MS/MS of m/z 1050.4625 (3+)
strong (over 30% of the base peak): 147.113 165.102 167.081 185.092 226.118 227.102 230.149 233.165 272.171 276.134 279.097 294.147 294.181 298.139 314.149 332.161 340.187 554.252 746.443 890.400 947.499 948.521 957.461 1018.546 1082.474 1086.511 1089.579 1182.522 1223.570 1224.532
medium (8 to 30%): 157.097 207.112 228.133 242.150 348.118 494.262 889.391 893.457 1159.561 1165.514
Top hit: CPEALFQPCFLGMESCGIHETTFNSIM[Oxidation]K, 0.60
Neutral mass: 3148.366 Da
Peak annotations: y2 = 294.15 | y2-H2O = 276.13 | y1 = 147.11 | y10 = 1223.57 | y2-CH4SO = 230.15 | y9 = 1086.51 | y8 = 957.46 | y4 = 494.26

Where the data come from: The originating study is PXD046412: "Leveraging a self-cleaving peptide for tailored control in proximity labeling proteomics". Taxonomy: Homo sapiens. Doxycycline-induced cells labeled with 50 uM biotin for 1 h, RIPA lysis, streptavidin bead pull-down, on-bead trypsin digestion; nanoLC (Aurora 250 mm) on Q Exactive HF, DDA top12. Recorded for this sample: material: cells; extract: streptavidin pull-down of biotinylated proteins. Cleaved with trypsin. Recorded on Q Exactive HF. Multiply charged fragments may be listed at their singly charged m/z, since the data were charge-deconvoluted.